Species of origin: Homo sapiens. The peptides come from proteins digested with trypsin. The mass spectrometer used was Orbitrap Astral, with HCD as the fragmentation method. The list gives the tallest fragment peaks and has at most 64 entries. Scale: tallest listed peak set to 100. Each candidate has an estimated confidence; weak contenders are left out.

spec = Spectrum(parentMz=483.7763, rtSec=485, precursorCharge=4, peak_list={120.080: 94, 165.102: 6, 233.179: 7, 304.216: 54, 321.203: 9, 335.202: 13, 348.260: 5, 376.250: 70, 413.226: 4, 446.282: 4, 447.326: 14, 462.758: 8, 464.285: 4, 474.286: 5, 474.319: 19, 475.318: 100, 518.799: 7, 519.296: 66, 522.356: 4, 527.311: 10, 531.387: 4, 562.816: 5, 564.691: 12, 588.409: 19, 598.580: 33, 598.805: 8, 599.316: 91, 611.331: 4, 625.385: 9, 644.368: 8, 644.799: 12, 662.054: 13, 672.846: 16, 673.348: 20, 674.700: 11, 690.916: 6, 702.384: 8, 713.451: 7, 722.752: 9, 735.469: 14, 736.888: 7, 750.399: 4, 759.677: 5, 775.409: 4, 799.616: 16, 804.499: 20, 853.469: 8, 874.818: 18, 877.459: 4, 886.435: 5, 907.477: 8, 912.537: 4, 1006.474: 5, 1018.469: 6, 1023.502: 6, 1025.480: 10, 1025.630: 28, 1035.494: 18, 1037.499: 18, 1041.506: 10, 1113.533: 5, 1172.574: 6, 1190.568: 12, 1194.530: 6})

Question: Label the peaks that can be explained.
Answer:
475.318,b2
120.080,imm F
599.316,y7++
376.250,b1
519.296,y6++
304.216,y2++
673.348,y8++ M+1
588.409,b3
672.846,y8++
735.469,b4
447.326,a2
462.758,y5++
907.477,y5-NH3
348.260,a1

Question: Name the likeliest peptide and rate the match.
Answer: (+304.21)-AVLFC(+57.02)LSDDK(+304.21)R
Confidence: near certain, 99%

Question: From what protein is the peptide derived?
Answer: Cofilin-2 (CFL2, Q9Y281), residues 35 to 45.

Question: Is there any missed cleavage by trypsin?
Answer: Cleavage was missed after K10, for a total of 1.